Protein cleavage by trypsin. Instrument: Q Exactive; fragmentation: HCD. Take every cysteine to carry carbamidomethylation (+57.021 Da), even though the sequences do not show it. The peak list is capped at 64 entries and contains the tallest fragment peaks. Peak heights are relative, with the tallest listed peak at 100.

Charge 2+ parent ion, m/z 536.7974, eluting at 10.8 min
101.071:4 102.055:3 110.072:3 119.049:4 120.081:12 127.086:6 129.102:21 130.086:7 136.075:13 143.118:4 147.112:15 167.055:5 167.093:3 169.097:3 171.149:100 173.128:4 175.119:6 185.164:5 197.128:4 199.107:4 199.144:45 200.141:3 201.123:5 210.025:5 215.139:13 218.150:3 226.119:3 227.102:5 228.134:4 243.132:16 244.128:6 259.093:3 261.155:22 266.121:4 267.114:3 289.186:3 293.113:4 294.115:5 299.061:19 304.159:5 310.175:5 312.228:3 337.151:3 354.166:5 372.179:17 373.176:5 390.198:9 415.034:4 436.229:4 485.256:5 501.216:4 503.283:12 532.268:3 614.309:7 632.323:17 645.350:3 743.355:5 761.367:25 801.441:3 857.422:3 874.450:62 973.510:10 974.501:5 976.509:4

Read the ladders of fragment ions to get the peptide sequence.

The precursor's neutral mass is 1071.580 Da, given m/z 536.7974 and charge 2+.

y series from the C-terminal end, starting value H2O + H+ (19.018):
y1 147.112: +128.094 = K
y2 261.155: +114.043 = N
y3 390.198: +129.043 = E
y4 503.283: +113.085 = L/I
y5 632.323: +129.040 = E
y6 761.367: +129.044 = E
y7 874.450: +113.083 = L/I
y8 973.510: +99.060 = V
Intact peptide (MH+) less the final y ion: 99.08 = V

b series, read from the N-terminus, beginning at a proton (1.007):
b2 199.144: +198.137 = tentatively V + V
b3 312.228: +113.084 = L/I

The match is the peptide VVLEELENK. Its calculated mass is 1071.581 Da. These steps cannot tell L from I.

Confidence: 0.99
Marked peaks: 102.055 is immonium E, 129.102 is y1-H2O, 130.086 is y1-NH3, 147.112 is y1, 171.149 is a2, 199.144 is b2, 215.139 is internal-LE-CO, 243.132 is internal-LE, 244.128 is y2-NH3, 259.093 is internal-EE, 261.155 is y2, 312.228 is b3, 372.179 is y6-H2O^2+, 390.198 is y3, 485.256 is internal-LEEL, 501.216 is internal-EELE, 503.283 is y4, 614.309 is y5-H2O, 632.323 is y5, 743.355 is y6-H2O, 761.367 is y6, 857.422 is y7-NH3, 874.450 is y7, 973.510 is y8